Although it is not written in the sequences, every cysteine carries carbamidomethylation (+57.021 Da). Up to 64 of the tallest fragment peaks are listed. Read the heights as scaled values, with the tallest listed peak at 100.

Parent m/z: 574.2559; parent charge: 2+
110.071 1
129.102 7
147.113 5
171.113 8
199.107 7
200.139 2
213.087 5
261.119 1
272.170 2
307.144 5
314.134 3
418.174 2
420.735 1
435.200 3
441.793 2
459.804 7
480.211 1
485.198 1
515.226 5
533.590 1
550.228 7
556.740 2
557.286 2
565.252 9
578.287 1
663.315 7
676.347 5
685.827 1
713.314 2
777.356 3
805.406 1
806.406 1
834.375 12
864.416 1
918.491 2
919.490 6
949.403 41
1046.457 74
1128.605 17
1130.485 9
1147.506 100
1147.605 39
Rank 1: TPDGNLDQCK
Confidence in the match: confident, 99%
Other candidates: none found
Formula: C45H74N14O19S; Calculated monoisotopic mass: 1146.4975 Da; Precursor error: -0.3 ppm; Organism: Homo sapiens; Measured neutral mass: 1146.497 Da; Residues the ladder does not order: none
Identified fragments:
110.071 1 ?
129.102 7 y1-H2O+
147.113 5 y1+
171.113 8 a2+
199.107 7 b2+
200.139 2 ?
213.087 5 int. PD
261.119 1 ?
272.170 2 ?
307.144 5 y2+
314.134 3 b3+
418.174 2 y3-NH3+
420.735 1 ?
435.200 3 y3+
441.793 2 ?
459.804 7 ?
480.211 1 ?
485.198 1 b5+
515.226 5 ?
533.590 1 ?
550.228 7 y4+
556.740 2 ?
557.286 2 ?
565.252 9 precursor-H2O++
578.287 1 ?
663.315 7 y5+
676.347 5 ?
685.827 1 ?
713.314 2 b7+
777.356 3 y6+
805.406 1 ?
806.406 1 ?
834.375 12 y7+
864.416 1 ?
918.491 2 ?
919.490 6 ?
949.403 41 y8+
1046.457 74 y9+
1128.605 17 ?
1130.485 9 ?
1147.506 100 precursor+
1147.605 39 ?

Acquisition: Sample from Homo sapiens. Proteolysis: trypsin. Analysis was carried out on Orbitrap Fusion Lumos. Processing: isotope clusters collapsed and converted to charge 1; other peaks left as measured.